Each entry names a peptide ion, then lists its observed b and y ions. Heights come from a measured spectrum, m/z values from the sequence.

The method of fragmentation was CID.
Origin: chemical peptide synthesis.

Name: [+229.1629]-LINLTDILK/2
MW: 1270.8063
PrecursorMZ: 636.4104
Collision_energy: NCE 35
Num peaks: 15
260.197 140 y2
295.181 10 y5 2+
343.254 110 b1
373.281 90 y3
456.338 90 b2
488.308 40 y4
570.381 150 b3
683.465 130 b4
702.440 40 y6
784.513 50 b5
816.483 20 y7
899.540 999 b6
929.567 50 y8
1012.624 470 b7
1125.708 410 b8

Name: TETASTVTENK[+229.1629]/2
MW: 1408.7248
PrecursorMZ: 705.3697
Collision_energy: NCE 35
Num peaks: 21
231.098 40 b2
332.145 20 b3
376.276 370 y1
403.182 70 b4
460.766 30 y6 2+
490.319 599 y2
504.282 30 y7 2+
539.801 40 y8 2+
590.325 450 y9 2+
591.262 130 b6
619.361 270 y3
654.846 330 y10 2+
690.330 230 b7
720.409 999 y4
791.378 40 b8
819.477 300 y5
920.525 330 y6
1007.557 170 y7
1034.464 130 b10
1078.594 50 y8
1179.642 20 y9

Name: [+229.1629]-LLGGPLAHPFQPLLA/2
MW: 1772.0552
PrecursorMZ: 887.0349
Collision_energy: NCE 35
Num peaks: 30
343.254 30 b1
413.276 60 y4
456.338 30 b2
494.811 70 b8 2+
513.360 20 b3
541.334 20 y5
543.337 20 b9 2+
570.381 40 b4
602.348 20 y11 2+
616.871 100 b10 2+
630.859 10 y12 2+
659.369 20 y13 2+
667.434 100 b5
680.901 749 b11 2+
688.403 10 y6
715.911 10 y14 2+
729.427 60 b12 2+
780.518 80 b6
785.456 599 y7
842.511 999 b14 2+
851.555 270 b7
922.515 20 y8
988.614 460 b8
993.552 10 y9
1203.688 20 y11
1232.735 60 b10
1260.710 10 y12
1317.731 30 y13
1360.794 110 b11
1430.815 20 y14

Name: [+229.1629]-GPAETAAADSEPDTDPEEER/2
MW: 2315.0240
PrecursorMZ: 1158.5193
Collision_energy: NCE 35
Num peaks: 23
433.204 40 y3
584.324 60 b4
659.299 999 y5
685.372 40 b5
756.409 80 b6
827.446 90 b7
875.374 190 y7
898.483 70 b8
1013.510 480 b9
1015.427 10 y19 2+
1087.454 210 y9
1100.542 40 b10
1216.496 20 y10
1229.585 270 b11
1303.528 270 y11
1418.555 30 y12
1441.664 220 b13
1489.593 30 y13
1560.630 30 y14
1631.667 10 y15
1657.739 509 b15
1732.714 30 y16
1883.834 10 b17

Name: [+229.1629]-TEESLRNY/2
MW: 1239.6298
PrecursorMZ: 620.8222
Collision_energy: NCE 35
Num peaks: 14
296.124 40 y2
331.218 81 b1
452.225 67 y3
460.260 324 b2
473.264 932 b6 2+
530.285 999 b7 2+
565.309 67 y4
589.303 621 b3
652.341 391 y5
676.335 243 b4
781.384 243 y6
789.419 243 b5
910.427 162 y7
945.520 13 b6

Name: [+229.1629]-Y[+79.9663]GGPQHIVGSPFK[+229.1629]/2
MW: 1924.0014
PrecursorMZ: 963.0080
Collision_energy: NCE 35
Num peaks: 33
376.276 539 y1
473.200 160 b1
475.210 30 b6 2+
488.805 20 y7 2+
523.344 80 y2
530.221 50 b2
531.752 30 b7 2+
557.335 10 y8 2+
587.243 150 b3
620.397 849 y3
621.364 190 y9 2+
653.313 40 b10 2+
669.890 20 y10 2+
684.296 50 b4
701.840 80 b11 2+
707.429 210 y4
726.912 20 y12 2+
764.450 999 y5
775.374 50 b12 2+
812.354 270 b5
863.519 719 y6
949.413 290 b6
976.603 230 y7
1062.497 529 b7
1113.662 280 y8
1161.566 699 b8
1218.587 200 b9
1305.619 80 b10
1338.773 150 y10
1395.795 50 y11
1402.672 70 b11
1452.816 140 y12
1549.740 230 b12

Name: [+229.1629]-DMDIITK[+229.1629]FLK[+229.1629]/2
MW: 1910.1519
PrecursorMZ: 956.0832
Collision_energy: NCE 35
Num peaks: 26
345.197 100 b1
376.276 170 y1
476.238 60 b2
489.360 90 y2
547.871 70 y5 2+
591.265 679 b3
604.413 280 y6 2+
636.428 190 y3
638.373 70 b7 2+
660.955 629 y7 2+
704.349 210 b4
711.907 180 b8 2+
718.468 40 y8 2+
768.449 190 b9 2+
783.988 999 y9 2+
817.433 190 b5
918.480 80 b6
993.686 150 y4
1094.734 330 y5
1207.818 190 y6
1275.738 100 b7
1320.902 410 y7
1422.807 110 b8
1435.929 50 y8
1535.891 140 b9
1566.969 60 y9

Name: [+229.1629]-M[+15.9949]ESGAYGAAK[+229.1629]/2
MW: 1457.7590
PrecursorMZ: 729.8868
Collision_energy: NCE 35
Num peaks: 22
369.721 999 y5 2+
376.276 470 y1
377.206 176 b1
405.240 59 y6 2+
447.313 323 y2
477.266 88 y8 2+
506.248 235 b2
518.350 147 y3
541.788 59 y9 2+
575.371 500 y4
593.280 88 b3
650.302 88 b4
721.339 529 b5
738.435 264 y5
809.472 118 y6
866.493 206 y7
884.402 206 b6
941.424 59 b7
953.525 441 y8
1012.461 176 b8
1082.568 353 y9
1083.498 235 b9

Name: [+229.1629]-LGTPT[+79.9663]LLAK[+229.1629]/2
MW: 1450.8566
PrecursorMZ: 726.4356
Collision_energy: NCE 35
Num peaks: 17
343.254 210 b1
376.276 330 y1
400.276 110 b2
427.751 20 y5 2+
447.313 500 y2
501.323 689 b3
560.397 300 y3
598.376 70 b4
673.481 999 y4
779.390 60 b5
854.495 250 y5
892.474 60 b6
951.548 310 y6
1005.558 230 b7
1052.595 30 y7
1076.595 150 b8
1109.617 90 y8